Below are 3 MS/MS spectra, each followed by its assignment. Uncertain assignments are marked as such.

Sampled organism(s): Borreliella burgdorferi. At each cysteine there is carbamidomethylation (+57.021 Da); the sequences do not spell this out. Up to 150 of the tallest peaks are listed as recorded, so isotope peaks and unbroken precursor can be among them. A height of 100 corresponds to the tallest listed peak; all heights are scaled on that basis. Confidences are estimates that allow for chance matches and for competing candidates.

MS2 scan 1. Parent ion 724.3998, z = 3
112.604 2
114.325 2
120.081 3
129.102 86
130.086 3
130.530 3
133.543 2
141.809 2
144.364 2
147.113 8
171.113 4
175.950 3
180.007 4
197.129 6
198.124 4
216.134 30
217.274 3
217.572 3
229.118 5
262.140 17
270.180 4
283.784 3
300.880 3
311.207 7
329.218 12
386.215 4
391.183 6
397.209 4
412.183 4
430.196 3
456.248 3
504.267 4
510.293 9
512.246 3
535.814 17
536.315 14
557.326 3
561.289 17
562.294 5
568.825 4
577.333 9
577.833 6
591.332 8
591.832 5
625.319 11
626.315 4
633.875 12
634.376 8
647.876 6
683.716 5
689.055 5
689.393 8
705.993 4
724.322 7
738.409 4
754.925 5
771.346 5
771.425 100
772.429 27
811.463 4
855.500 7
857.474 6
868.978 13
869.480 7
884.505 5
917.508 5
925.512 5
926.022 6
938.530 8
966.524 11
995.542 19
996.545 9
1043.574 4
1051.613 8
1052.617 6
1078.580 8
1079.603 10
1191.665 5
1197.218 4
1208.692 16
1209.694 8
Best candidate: no confident match

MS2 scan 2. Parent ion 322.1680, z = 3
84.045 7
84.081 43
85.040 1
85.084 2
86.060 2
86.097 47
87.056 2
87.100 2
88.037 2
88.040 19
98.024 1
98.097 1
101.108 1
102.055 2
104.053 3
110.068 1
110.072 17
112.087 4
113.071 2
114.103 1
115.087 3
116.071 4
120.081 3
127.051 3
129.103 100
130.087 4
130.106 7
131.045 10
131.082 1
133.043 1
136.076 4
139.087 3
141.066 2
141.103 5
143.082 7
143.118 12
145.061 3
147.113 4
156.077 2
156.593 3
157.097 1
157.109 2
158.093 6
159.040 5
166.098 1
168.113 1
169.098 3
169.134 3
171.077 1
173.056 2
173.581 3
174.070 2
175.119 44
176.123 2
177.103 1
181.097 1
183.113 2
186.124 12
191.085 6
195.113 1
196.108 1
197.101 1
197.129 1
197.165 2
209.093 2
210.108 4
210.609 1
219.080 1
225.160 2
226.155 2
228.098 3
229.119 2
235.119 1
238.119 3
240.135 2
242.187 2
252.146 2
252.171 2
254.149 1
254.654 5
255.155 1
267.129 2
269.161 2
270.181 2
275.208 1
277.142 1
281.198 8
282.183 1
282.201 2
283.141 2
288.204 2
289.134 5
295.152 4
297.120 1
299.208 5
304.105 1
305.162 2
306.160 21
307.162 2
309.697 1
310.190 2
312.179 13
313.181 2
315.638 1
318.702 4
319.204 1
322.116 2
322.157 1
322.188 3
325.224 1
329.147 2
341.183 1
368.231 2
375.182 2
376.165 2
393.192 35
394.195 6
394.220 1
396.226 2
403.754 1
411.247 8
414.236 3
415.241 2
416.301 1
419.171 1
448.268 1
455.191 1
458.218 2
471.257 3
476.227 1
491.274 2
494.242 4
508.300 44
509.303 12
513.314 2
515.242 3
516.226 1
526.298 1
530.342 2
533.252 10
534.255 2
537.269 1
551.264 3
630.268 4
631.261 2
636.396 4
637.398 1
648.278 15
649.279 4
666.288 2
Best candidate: GKLN(+0.98)GTSMR
Conf.: 99%
Molecular formula: C38H69N13O14S
Cleavages seen: 7 of 8
Identified fragments: 86.097 [immonium L/I] | 175.119 [y1] | 84.081 [immonium K-NH3] | 393.192 [y3] | 306.160 [y2] | 648.278 [y6-H2O] | 186.124 [b2] | 533.252 [y5-H2O] | 281.198 [b3-H2O] | 158.093 [y1-NH3] | 394.195 [y3 isotope] | 141.103 [b3-H2O++] | 289.134 [y2-NH3] | 299.208 [b3] | 649.279 [y6-H2O isotope] | 112.087 [immonium R-NH3] | 494.242 [y4] | 104.053 [immonium M] | 169.098 [b2-NH3] | 551.264 [y5] | 414.236 [b4] | 471.257 [b5] | 87.100 [immonium L/I isotope] | 376.165 [y3-NH3] | 307.162 [y2 isotope] | 534.255 [y5-H2O isotope] | 375.182 [y3-H2O] | 85.084 [immonium K-NH3 isotope] | 267.129 [y5-H2O++] | 396.226 [b4-H2O] | 157.109 [y1-H2O] | 176.123 [y1 isotope] | 415.241 [b4 isotope] | 666.288 [y6] | 282.201 [b3-H2O isotope] | 101.108 [immonium K] | 476.227 [y4-H2O] | 197.101 [y3++] | 168.113 [b2-H2O] | 282.183 [b3-NH3]

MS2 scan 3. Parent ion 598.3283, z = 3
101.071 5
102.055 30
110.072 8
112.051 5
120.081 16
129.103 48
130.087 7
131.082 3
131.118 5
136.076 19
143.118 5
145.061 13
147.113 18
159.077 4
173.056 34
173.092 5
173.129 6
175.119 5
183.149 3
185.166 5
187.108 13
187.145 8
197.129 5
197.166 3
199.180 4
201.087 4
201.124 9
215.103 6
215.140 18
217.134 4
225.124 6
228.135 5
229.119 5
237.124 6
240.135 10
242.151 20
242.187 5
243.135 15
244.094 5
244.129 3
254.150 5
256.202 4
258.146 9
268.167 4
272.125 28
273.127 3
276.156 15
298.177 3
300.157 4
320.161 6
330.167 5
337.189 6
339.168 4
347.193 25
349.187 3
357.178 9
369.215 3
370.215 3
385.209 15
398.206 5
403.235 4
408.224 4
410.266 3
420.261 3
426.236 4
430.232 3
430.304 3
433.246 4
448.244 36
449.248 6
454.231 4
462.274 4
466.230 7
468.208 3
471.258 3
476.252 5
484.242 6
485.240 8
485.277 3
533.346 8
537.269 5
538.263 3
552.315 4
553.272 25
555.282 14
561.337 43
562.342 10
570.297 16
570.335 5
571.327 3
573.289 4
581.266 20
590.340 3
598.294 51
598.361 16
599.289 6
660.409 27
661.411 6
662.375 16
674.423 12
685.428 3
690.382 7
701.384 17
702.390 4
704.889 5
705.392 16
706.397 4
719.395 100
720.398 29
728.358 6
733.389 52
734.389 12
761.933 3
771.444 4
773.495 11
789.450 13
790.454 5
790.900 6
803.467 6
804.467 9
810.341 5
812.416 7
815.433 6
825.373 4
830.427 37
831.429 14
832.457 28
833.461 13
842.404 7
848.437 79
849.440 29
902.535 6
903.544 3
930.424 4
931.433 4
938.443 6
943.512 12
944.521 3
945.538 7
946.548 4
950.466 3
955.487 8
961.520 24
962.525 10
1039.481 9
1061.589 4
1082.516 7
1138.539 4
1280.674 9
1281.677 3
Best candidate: (+42.01)-EVLKGYVLEGTLTAEK at M+1
Conf.: 99%
Molecular formula: C81H134N18O27
Cleavages seen: 10 of 15
Identified fragments: 719.395 [y7] | 848.437 [y8] | 129.103 [y1-H2O] | 830.427 [y8-H2O] | 448.244 [y4] | 102.055 [immonium E] | 849.440 [y8 isotope] | 720.398 [y7 isotope] | 347.193 [y3] | 961.520 [y9] | 136.076 [immonium Y] | 147.113 [y1] | 701.384 [y7-H2O] | 662.375 [y6] | 705.392 [y13++ isotope] | 243.135 [a2] | 276.156 [y2] | 831.429 [y8-H2O isotope] | 943.512 [y9-H2O] | 962.525 [y9 isotope] | 258.146 [y2-H2O] | 1280.674 [y12] | 130.087 [y1-NH3] | 320.161 [int(GYV)] | 449.248 [y4 isotope] | 704.889 [y13++] | 330.167 [y3-NH3] | 462.274 [int(LKGY)] | 702.390 [y7-H2O isotope] | 433.246 [int(GYVL)] | 300.157 [int(LEG)] | 349.187 [int(KGY)] | 1281.677 [y12 isotope] | 430.232 [y4-H2O] | 944.521 [y9-H2O isotope]